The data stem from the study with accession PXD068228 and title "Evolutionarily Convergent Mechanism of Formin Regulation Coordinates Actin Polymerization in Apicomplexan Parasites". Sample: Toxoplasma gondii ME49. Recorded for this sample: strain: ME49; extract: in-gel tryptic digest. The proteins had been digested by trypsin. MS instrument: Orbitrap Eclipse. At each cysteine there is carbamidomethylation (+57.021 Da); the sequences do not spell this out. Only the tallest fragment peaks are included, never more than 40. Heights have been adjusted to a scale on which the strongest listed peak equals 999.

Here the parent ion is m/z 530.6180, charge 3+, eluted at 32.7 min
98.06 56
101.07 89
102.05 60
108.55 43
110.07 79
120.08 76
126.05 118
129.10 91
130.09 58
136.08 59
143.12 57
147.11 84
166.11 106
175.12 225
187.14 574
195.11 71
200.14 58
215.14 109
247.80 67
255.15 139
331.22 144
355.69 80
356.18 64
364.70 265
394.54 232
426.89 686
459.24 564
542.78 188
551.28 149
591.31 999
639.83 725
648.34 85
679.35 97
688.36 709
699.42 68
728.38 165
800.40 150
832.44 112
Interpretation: TLPPPGAIDQGPDRR (0.99)
Formula: C68H112N22O22
Calculated monoisotopic mass: 1588.8322 Da
Mass error: +0.0 ppm
Backbone bonds with an ion: 7 of 14
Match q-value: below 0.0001
Protein match: Uncharacterized protein (TGME49_313270, S8G2W7)
Organism: Toxoplasma gondii
Observed mass: 1588.832 Da
Residues the ladder does not order: T1-L2, G6-D9, Q10-D13
Peak annotations: {"101.07": "imm. Q", "166.11": "y2++", "175.12": "y1", "187.14": "a2", "195.11": "int PP", "215.14": "b2", "331.22": "y2", "355.69": "y6-H2O++", "356.18": "y6-NH3++", "364.70": "y6++", "426.89": "y12+++", "459.24": "y13+++", "542.78": "y10++", "551.28": "int PPGAID", "591.31": "y11++", "639.83": "y12++", "679.35": "y13-H2O++", "688.36": "y13++", "728.38": "y6"}